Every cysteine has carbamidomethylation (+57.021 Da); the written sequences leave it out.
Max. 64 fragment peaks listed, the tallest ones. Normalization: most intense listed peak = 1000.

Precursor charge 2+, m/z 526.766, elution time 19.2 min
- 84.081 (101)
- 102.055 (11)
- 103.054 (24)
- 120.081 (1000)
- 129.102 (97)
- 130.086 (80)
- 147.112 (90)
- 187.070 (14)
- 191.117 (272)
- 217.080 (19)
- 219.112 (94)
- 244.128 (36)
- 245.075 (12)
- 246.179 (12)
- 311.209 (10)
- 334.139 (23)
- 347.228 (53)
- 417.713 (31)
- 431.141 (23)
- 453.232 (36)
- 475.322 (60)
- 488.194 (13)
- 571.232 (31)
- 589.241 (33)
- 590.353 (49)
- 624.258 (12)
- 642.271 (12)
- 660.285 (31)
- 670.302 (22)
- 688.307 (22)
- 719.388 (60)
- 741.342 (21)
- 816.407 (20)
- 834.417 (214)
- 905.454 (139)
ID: FADEDKTVK
Match confidence: 99%
Other candidates: n/a
Mods: none; Formula: C46H73N11O17; Calculated monoisotopic mass: 1051.5186 Da; Share of listed intensity explained: 92%; Cleavages seen: 8 of 8
Ions assigned:
84.081: immonium K-NH3
102.055: immonium E
120.081: immonium F
129.102: y1-H2O
130.086: y1-NH3
147.112: y1
187.070: AD internal
191.117: a2
217.080: DE-CO internal
219.112: b2
244.128: DK internal
245.075: DE internal
246.179: y2
334.139: b3
347.228: y3
417.713: y7^2
431.141: ADED internal
453.232: y8^2
475.322: y4
488.194: DEDK internal
590.353: y5
719.388: y6
816.407: y7-H2O
834.417: y7
905.454: y8

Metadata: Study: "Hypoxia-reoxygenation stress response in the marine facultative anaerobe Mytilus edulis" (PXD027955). Taxonomy: Mytilus edulis. Recorded for this sample: material: digestive gland mitochondria; extract: phosphoprotein enrichment; treatment: hypoxia-reoxygenation (10 min anoxia, 15 min reoxygenation). Peptides were generated by digestion with trypsin. MS/MS acquired on Q Exactive.